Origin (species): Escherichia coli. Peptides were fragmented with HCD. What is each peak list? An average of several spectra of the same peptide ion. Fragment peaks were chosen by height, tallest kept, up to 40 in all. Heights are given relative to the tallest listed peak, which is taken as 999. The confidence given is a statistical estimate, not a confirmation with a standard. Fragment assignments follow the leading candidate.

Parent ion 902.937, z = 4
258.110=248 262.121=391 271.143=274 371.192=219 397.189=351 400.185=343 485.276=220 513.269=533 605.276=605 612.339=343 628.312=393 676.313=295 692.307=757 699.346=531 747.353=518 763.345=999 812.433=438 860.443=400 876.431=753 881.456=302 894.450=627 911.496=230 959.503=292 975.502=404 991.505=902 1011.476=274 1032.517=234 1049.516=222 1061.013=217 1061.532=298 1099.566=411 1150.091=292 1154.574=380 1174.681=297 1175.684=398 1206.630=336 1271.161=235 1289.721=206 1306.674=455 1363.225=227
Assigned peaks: 258.110 internal GAE, 271.143 b(4), 371.192 internal GAEL, 400.185 b(5), 485.276 a(6), 513.269 b(6), 605.276 y(5), 612.339 b(7), 628.312 y(6)-CH4SO, 692.307 y(6), 699.346 y(7)-CH4SO, 763.345 y(7), 812.433 y(8)-CH4SO, 876.431 y(8), 911.496 y(9)-CH4SO, 975.502 y(9)
Putative IDs:
#1 AAGAELVGMEDLADQIKKGEMN[+0.9840]FDVVIASPDAM[+15.9949]R 90%
Source protein: Large ribosomal subunit protein uL1 (rplA, P0A7L0)
Protein positions: 89-122